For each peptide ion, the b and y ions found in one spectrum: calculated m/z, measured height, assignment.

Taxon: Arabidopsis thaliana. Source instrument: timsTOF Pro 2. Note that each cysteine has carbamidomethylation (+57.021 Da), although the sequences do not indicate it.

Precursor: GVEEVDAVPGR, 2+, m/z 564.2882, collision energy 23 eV
286.140 → 49 (b3),
329.193 → 50 (y3),
415.182 → 100 (b4),
428.262 → 41 (y4),
499.299 → 36 (y5),
514.251 → 22 (b5),
614.326 → 45 (y6),
629.278 → 25 (b6),
700.315 → 28 (b7),
713.394 → 57 (y7),
799.383 → 43 (b8),
842.437 → 47 (y8),
953.457 → 36 (b10),
971.479 → 23 (y9)

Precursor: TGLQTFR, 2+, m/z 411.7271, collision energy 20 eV
322.187 → 100 (y2),
423.235 → 66 (y3),
551.294 → 78 (y4),
664.378 → 53 (y5),
721.399 → 75 (y6)

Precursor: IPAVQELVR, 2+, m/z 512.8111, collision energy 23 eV
509.308 → 100 (b5),
516.314 → 94 (y4),
644.373 → 43 (y5),
743.441 → 37 (y6),
814.478 → 95 (y7),
911.531 → 58 (y8)

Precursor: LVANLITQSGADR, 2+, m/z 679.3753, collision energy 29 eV
418.204 → 100 (y4),
505.237 → 46 (y5),
511.324 → 56 (b5),
624.408 → 83 (b6),
633.295 → 87 (y6),
725.456 → 55 (b7),
734.343 → 82 (y7),
847.427 → 88 (y8),
960.511 → 51 (y9),
1074.554 → 68 (y10),
1145.591 → 58 (y11)

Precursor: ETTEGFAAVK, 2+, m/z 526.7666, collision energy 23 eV
231.098 → 90 (b2),
317.218 → 33 (y3),
388.255 → 40 (y4),
535.324 → 34 (y5),
592.345 → 100 (y6),
721.388 → 73 (y7),
736.315 → 36 (b7),
822.436 → 17 (y8)

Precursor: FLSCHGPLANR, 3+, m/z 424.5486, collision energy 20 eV
382.712 → 99 (y7++),
462.727 → 100 (y8++),
506.243 → 76 (y9++),
562.785 → 75 (y10++),
570.336 → 63 (y5),
627.357 → 46 (y6),
702.303 → 64 (b6),
764.416 → 86 (y7)

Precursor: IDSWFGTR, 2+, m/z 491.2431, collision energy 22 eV
316.150 → 63 (b3),
480.257 → 100 (y4),
649.298 → 33 (b5),
666.336 → 97 (y5),
753.368 → 75 (y6),
868.395 → 49 (y7)

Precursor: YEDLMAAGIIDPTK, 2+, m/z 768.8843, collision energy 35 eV
345.213 → 17 (y3),
408.140 → 74 (b3),
460.240 → 86 (y4),
521.224 → 100 (b4),
573.324 → 15 (y5),
652.265 → 61 (b5),
723.302 → 29 (b6),
743.430 → 38 (y7),
814.467 → 48 (y8),
851.360 → 60 (b8),
885.504 → 73 (y9),
964.444 → 31 (b9),
1016.544 → 57 (y10),
1077.529 → 71 (b10),
1129.629 → 30 (y11),
1244.656 → 15 (y12)

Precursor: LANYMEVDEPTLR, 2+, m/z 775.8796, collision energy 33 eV
462.235 → 70 (b4),
486.303 → 82 (y4),
593.275 → 71 (b5),
615.346 → 65 (y5),
722.318 → 73 (b6),
730.373 → 100 (y6),
821.386 → 62 (b7),
829.441 → 84 (y7),
958.484 → 33 (y8),
1089.525 → 69 (y9),
1252.588 → 67 (y10)

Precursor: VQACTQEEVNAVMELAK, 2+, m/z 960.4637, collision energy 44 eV
228.134 → 66 (b2),
460.277 → 100 (y4),
591.317 → 28 (y5),
688.308 → 43 (b6),
761.423 → 43 (y7),
817.351 → 59 (b7),
875.466 → 58 (y8),
946.393 → 67 (b8),
974.534 → 18 (y9),
1045.462 → 34 (b9),
1103.577 → 27 (y10),
1230.542 → 23 (b11),
1232.619 → 28 (y11),
1329.610 → 24 (b12),
1461.725 → 15 (y13),
1621.756 → 41 (y14),
1692.793 → 13 (y15)

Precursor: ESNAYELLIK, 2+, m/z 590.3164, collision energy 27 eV
486.365 → 90 (y4),
615.408 → 72 (y5),
778.471 → 92 (y6),
849.508 → 28 (y7),
963.551 → 100 (y8)